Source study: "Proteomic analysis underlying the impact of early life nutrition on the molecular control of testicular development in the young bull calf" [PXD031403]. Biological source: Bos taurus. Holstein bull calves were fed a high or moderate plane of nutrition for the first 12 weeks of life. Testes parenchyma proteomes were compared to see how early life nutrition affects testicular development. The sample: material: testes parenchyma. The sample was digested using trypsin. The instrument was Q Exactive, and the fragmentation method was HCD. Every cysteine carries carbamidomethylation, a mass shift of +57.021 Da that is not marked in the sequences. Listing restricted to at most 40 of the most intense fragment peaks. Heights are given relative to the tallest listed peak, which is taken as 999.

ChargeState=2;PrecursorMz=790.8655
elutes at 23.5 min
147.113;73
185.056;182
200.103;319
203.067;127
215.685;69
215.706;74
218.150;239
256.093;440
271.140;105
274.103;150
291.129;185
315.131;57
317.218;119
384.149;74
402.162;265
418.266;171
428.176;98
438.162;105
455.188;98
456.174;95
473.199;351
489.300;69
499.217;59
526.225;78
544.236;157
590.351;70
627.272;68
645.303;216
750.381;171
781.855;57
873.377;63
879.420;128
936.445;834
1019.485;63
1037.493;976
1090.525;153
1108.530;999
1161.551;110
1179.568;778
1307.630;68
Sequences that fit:
- DSAQAATGECTATVAK (secure, 99%)
Modified residues: only the fixed ones
Formula: C62H105N19O27S
Monoisotopic mass: 1579.7148 Da
Precursor error: +1.0 ppm
Explained intensity: 89%
Bonds covered: 14 of 15
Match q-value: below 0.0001
Source protein: Kininogen-1 (KNG1, P01044)
Organism: Bos taurus
Matched peaks: [(147.113, "y1"), (218.150, "y2"), (317.218, "y3"), (418.266, "y4"), (489.300, "y5"), (590.351, "y6"), (750.381, "y7"), (879.420, "y8"), (936.445, "y9"), (1037.493, "y10"), (1108.530, "y11"), (1179.568, "y12"), (1307.630, "y13"), (203.067, "b2"), (274.103, "b3"), (402.162, "b4"), (473.199, "b5"), (544.236, "b6"), (1019.485, "y10-H2O"), (1090.525, "y11-H2O"), (1161.551, "y12-H2O"), (185.056, "b2-H2O"), (256.093, "b3-H2O"), (384.149, "b4-H2O"), (455.188, "b5-H2O"), (456.174, "b5-NH3"), (526.225, "b6-H2O"), (627.272, "b7-H2O"), (781.855, "precursor-H2O++"), (200.103, "internal AQ"), (271.140, "internal AQA")]